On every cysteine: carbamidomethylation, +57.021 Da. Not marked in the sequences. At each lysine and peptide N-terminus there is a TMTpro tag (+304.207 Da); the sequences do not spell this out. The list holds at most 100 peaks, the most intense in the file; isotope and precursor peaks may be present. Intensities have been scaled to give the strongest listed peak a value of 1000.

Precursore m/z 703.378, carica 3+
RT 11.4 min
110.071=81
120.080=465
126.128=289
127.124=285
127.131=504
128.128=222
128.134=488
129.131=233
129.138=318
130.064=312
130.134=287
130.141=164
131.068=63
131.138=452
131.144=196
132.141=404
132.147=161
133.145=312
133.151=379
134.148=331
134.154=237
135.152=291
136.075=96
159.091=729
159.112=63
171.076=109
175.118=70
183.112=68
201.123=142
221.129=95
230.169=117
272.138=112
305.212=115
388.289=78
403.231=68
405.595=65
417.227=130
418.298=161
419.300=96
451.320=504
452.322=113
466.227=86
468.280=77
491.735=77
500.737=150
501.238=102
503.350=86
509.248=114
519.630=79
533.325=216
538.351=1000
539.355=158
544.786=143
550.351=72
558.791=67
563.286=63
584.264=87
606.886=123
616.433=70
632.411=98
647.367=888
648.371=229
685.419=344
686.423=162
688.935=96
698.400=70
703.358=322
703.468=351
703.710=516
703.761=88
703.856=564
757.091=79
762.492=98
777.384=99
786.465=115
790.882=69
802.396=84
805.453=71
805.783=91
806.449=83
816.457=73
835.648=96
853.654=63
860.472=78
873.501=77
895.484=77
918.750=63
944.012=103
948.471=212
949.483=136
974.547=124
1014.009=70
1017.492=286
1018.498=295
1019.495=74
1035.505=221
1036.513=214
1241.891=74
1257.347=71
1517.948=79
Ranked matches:
1. LDNWDSVTSTFSK, probability 99%
Formula: C82[13C]14H148N18[15N]4O30 | Monoisotopic mass: 2107.1083 Da | Matched intensity: 66% | From protein: Apolipoprotein A-I (APOA1, P02647) | Observed mass: 2107.112 Da | Cleavage: one end was not made by the enzyme | Residues whose order the peaks leave open: W4-D5
Annotation: immonium F (120.080) | reporter (126.128) | reporter (127.124) | reporter (127.131) | reporter (128.128) | reporter (128.134) | reporter (129.131) | reporter (129.138) | reporter (130.134) | reporter (130.141) | reporter (131.138) | reporter (131.144) | reporter (132.141) | reporter (132.147) | reporter (133.145) | reporter (133.151) | reporter (134.148) | reporter (134.154) | reporter (135.152) | immonium W (159.091) | int. VT-H2O (183.112) | int. VT (201.123) | tag ion (305.212) | b1 (418.298) | b1 13C (419.300) | y1 (451.320) | y1 13C (452.322) | b2 (533.325) | y2 (538.351) | y2 13C (539.355) | b3 (647.367) | b3 13C (648.371) | y3 (685.419) | y3 13C (686.423) | y4 (786.465) | y5 (873.501) | b5 (948.471) | b5 13C (949.483) | y6 (974.547) | b6-H2O (1017.492) | b6-H2O 13C (1018.498) | b6-H2O 13C2 (1019.495) | b6 (1035.505) | b6 13C (1036.513)

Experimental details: Sample source (organism): Homo sapiens. Sample details: run type: fraction series; material: spinal cord tissue; extract: high-pH reversed-phase peptide fraction; fraction: 05. Proteolytic enzyme: trypsin. Measured on Orbitrap Astral (HCD).